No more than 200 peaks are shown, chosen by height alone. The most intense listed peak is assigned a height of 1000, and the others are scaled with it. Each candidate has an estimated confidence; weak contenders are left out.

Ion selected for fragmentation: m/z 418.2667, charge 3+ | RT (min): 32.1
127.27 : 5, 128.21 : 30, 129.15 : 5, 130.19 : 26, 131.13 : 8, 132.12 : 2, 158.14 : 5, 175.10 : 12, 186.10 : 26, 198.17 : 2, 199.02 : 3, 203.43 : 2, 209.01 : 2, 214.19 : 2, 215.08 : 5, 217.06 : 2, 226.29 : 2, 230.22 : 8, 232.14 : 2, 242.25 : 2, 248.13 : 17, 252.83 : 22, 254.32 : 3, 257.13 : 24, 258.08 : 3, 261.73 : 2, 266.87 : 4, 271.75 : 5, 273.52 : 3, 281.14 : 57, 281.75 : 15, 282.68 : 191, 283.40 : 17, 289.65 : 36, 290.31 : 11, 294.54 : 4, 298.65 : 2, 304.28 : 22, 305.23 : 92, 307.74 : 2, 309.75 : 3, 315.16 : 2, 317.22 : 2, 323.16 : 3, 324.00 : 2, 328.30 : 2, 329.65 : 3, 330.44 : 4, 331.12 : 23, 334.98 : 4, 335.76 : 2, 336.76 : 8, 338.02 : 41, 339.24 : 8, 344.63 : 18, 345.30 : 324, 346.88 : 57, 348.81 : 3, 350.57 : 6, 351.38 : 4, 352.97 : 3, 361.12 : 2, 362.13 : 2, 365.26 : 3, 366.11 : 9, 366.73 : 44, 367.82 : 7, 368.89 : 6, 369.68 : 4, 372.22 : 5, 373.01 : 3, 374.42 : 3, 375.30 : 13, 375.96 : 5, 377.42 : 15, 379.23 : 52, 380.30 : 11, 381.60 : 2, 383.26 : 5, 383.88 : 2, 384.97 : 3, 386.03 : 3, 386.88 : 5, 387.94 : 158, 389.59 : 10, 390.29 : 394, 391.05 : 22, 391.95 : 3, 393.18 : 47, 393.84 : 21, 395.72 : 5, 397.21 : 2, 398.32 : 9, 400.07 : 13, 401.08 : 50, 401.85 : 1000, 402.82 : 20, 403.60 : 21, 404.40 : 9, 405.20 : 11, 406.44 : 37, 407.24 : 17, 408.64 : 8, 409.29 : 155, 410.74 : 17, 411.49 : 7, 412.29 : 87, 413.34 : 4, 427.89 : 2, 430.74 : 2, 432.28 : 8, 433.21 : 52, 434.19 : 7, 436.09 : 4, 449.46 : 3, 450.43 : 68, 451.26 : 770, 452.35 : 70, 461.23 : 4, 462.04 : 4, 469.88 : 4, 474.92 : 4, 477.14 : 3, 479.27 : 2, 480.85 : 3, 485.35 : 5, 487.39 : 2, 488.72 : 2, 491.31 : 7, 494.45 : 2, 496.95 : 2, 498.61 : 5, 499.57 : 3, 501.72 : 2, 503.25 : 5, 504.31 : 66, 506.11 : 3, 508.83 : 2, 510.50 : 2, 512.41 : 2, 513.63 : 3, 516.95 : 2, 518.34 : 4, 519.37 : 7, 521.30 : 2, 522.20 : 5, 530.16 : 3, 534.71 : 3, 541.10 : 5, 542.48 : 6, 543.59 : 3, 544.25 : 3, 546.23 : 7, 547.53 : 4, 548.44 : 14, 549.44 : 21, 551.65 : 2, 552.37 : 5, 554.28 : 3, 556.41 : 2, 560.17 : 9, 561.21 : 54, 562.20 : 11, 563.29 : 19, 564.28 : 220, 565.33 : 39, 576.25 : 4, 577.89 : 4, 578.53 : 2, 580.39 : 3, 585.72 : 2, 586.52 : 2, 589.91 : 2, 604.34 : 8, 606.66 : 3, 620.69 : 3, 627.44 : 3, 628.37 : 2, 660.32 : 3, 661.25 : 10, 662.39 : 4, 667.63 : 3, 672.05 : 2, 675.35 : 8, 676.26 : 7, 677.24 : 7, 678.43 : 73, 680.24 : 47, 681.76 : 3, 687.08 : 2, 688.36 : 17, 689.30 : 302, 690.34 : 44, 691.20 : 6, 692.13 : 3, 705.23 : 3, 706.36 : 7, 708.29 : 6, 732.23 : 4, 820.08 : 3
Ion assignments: 451.26 -> y1, 564.28 -> y2, 282.68 -> y2++, 346.88 -> y4++, 561.21 -> b3, 689.30 -> b5, 345.30 -> b5++, 401.85 -> b6++, 412.29 -> p-H2O+++, 452.35 -> y1 isotope, 562.20 -> b3 isotope, 565.33 -> y2 isotope, 690.34 -> b5 isotope
Plausible peptides: {"[TMTpro]-QGAAGLK[TMTpro]": "fair"}
Precursor neutral mass: 1251.778 Da

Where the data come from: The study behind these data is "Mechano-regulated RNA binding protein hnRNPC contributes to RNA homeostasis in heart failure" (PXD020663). Sample species: Homo sapiens. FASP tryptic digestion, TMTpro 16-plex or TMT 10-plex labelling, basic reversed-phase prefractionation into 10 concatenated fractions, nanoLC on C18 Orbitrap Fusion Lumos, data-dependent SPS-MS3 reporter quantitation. The proteins were cleaved with trypsin. The mass spectrometer used was Orbitrap Fusion Lumos, with CID as the fragmentation method. Fragment m/z values are accurate only to about 0.5.